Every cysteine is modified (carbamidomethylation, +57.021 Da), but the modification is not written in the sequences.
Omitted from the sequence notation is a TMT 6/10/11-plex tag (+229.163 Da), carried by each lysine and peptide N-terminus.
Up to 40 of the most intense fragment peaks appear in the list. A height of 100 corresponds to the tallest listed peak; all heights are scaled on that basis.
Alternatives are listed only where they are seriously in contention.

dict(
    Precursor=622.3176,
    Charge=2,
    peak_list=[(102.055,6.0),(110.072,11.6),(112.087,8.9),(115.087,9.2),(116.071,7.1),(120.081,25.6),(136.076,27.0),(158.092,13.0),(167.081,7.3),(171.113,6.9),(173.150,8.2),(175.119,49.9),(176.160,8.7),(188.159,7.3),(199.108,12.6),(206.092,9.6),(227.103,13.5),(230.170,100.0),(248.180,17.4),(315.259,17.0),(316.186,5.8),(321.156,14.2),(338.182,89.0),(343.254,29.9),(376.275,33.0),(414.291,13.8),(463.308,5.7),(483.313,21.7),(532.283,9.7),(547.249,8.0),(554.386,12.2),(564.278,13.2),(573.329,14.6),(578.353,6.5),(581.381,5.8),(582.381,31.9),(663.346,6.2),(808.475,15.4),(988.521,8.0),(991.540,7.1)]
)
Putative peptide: LAS[+79.9663]VPEYR
Probability: 99%
Mods: phosphorylation on S3
Formula: C50[13C]4H88N12[15N]O18P
Precursor mass error: -0.5 ppm
Bonds covered: 6 of 7
From protein: Forkhead box protein K1 (FOXK1, P85037)
Taxon: Homo sapiens
Assignments: 102.055 is E immonium, 112.087 is R-NH3 immonium, 136.076 is Y immonium, 158.092 is y1-NH3, 175.119 is y1, 199.108 is internal PE-CO, 227.103 is internal PE, 230.170 is tag ion, 315.259 is a1, 321.156 is y2-NH3, 338.182 is y2, 343.254 is b1, 414.291 is b2, 483.313 is b3-H3PO4, 547.249 is y4-NH3, 564.278 is y4, 573.329 is parent-H3PO4^2, 582.381 is b4-H3PO4, 663.346 is y5, 808.475 is b6-H3PO4

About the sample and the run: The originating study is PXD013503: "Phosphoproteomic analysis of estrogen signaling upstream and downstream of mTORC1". Taxonomy: Homo sapiens. Sample details: strain: MCF-7; material: cells; mixed conditions: estrogen; estrogen plus rapamycin. MS used: Q Exactive.